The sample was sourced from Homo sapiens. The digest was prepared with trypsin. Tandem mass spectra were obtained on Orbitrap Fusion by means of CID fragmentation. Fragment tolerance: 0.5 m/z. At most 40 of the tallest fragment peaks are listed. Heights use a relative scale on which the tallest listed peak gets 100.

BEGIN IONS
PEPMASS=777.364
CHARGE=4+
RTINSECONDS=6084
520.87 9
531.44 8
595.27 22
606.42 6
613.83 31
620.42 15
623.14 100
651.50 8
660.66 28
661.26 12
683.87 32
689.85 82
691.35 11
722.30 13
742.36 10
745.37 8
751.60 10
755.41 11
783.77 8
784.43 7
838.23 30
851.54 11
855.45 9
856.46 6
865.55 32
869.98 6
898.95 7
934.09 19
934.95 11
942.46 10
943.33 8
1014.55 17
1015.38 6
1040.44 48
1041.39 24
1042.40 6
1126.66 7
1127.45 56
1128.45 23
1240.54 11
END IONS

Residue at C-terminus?
Arginine, symbol R.

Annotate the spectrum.
1040.44: y9, 520.87: y9^2+, 1127.45: y10, 1240.54: y11, 898.95: y16^2+, 1014.55: y18^2+, 1126.66: y20^2+, 742.36: b4, 855.45: b5, 942.46: b6, 620.42: b8^2+, 691.35: b10^2+, 755.41: b11^2+, 783.77: b12^2+, 865.55: b13^2+, 934.09: b14^2+, 623.14: b14^3+, 660.66: b15^3+, 595.27: y4 or b3, 722.30: b17^3+ or y19^3+, 1041.39: y9 M+1, 1128.45: y10 M+1

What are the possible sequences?
(+229.16)-SYDFISHC(+57.02)AAQGYHISPSSSSLFC(+57.02)R
Match probability: 99%

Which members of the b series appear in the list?
b4, b5, b6, b8, b10, b11, b12, b13, b14 and b15.

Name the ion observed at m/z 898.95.
m/z 898.95 is y16^2+: the last 16 residues (AQGYHISPSSSSLFCR), charge 2+.

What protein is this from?
Laminin subunit alpha-5 (LAMA5, O15230), residues 1397 to 1421.